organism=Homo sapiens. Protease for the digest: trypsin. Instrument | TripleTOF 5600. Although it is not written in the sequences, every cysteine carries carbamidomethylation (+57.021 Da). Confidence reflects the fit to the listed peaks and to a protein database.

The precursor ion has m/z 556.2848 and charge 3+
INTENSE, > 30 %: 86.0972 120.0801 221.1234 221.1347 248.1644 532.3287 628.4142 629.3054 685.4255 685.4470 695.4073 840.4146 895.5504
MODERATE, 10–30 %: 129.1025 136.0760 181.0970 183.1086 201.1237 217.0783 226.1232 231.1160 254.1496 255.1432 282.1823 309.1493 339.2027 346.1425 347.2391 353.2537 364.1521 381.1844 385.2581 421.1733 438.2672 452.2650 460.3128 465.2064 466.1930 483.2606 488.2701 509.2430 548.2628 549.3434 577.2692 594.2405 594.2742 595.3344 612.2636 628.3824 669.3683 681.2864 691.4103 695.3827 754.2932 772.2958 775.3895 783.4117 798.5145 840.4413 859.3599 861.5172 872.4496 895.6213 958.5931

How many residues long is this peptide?
It contains 15 residues.

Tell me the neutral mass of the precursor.
First m/z − 1.00728, then × 3: 1665.833 Da.

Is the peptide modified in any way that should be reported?
Nope.

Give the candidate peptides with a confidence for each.
TFDTFCPLGPALVTK
Match probability: 99%
Other candidates: n/a

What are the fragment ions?
685.4255 (y(7)) | 120.0801 (F immonium) | 628.4142 (y(6)) | 895.5504 (y(9)) | 86.0972 (L/I immonium) | 248.1644 (y(2)) | 364.1521 (b(3)) | 772.2958 (b(6)) | 798.5145 (y(8)) | 346.1425 (b(3)-H2O) | 612.2636 (b(5)) | 754.2932 (b(6)-H2O) | 783.4117 (y(14) 2+) | 465.2064 (b(4)) | 231.1160 (b(2)-H2O) | 339.2027 (int(LGPA)) | 282.1823 (int(PAL)) | 129.1025 (y(1)-H2O) | 460.3128 (y(4)) | 549.3434 (int(PLGPAL))

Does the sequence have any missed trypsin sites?
None were missed.

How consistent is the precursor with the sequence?
That is an error of -6.6 ppm, since the calculated m/z is 556.2885.

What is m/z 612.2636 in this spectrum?
The ion b(5) gives the peak at m/z 612.2636; it corresponds to the first 5 residues (TFDTF), charge 1+.

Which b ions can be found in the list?
b3, b4, b5 and b6.